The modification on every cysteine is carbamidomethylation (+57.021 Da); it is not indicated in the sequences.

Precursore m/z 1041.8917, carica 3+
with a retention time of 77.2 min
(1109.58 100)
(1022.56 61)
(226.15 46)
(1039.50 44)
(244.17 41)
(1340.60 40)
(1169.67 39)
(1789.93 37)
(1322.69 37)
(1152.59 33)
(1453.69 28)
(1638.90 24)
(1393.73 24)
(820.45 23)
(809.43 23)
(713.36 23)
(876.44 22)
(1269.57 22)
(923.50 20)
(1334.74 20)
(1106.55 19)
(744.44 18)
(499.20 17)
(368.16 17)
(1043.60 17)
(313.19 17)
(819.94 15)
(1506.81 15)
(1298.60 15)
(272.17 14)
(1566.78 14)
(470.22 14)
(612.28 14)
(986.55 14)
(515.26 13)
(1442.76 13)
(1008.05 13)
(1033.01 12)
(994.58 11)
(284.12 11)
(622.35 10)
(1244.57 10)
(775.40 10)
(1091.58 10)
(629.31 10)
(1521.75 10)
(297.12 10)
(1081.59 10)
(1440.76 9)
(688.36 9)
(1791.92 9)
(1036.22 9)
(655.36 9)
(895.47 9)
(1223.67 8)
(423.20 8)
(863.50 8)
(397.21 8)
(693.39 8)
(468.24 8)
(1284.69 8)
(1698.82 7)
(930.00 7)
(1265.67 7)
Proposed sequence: RGAETPTPLVSPKPADLAGLIYTSGTTGQPK - very high, 99%
Calculated mass: 3122.6612 Da
Intensity explained: 50%
Bond coverage: 16 of 30
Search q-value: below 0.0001
Observed mass: 3122.653 Da
Stretches of unproven order: R1-T5, P6-T7, P8-L9, P12-K13, P14-D16, G25-Q29, P30-K31
Peaks accounted for:
226.15 → y2-H2O
244.17 → y2
284.12 → internal PAD
313.19 → internal SPK
397.21 → internal TPTP
468.24 → internal PADLA
515.26 → b5
622.35 → internal PKPADL
688.36 → y7
713.36 → b7
775.40 → y8
809.43 → b16++
876.44 → y9
895.47 → y18++
923.50 → b9
930.00 → b19++
986.55 → b20++
1008.05 → y20++
1022.56 → b10
1036.22 → precursor-NH3+++
1039.50 → y10
1091.58 → b11-H2O
1152.59 → y11
1265.67 → y12
1322.69 → y13
1334.74 → b13
1393.73 → y14
1440.76 → b29++
1506.81 → y15
1789.93 → y18

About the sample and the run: This one is from Myxococcus xanthus DK 1622. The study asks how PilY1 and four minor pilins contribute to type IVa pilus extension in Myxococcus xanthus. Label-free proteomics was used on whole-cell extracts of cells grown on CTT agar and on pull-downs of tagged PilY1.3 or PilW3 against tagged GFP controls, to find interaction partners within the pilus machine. Recorded for this sample: strain: DK1622 derivative. The digest was prepared with trypsin. Tandem mass spectra were obtained on Q Exactive.